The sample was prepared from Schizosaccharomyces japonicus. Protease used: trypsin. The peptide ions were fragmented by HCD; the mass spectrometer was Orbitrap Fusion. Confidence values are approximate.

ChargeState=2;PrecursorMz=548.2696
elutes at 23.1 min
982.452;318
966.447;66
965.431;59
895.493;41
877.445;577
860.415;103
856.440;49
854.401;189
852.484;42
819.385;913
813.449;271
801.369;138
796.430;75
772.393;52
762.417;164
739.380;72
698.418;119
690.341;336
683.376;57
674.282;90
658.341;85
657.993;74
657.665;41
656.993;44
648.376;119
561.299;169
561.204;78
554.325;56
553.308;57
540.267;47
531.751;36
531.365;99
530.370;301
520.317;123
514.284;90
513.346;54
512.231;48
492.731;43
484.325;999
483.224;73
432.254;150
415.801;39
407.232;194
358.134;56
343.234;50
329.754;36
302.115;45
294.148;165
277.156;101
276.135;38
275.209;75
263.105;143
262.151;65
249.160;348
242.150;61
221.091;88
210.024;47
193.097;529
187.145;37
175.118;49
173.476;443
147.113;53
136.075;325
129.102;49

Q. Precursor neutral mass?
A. Mass (neutral) 1094.525 Da, computed as (m/z − 1.00728) × 2.

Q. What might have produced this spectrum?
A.
- LYEEEGISR (prob. 0.99)

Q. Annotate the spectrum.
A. y7 at 819.385; a2 at 249.160; y6 at 690.341; immonium Y at 136.075; y8 at 982.452; y5 at 561.299; y4 at 432.254; y7-H2O at 801.369; b2 at 277.156; y2 at 262.151; y8-NH3 at 965.431; y1 at 175.118
Probable co-eluting peptide: GYDNQIIM[Oxidation]K (2+, m/z 549.27): y1 at 147.113; b2 at 221.091; y2 at 294.148; y3 at 407.232; y4 at 520.317; y5 at 648.376; y6 at 762.417; y7 at 877.445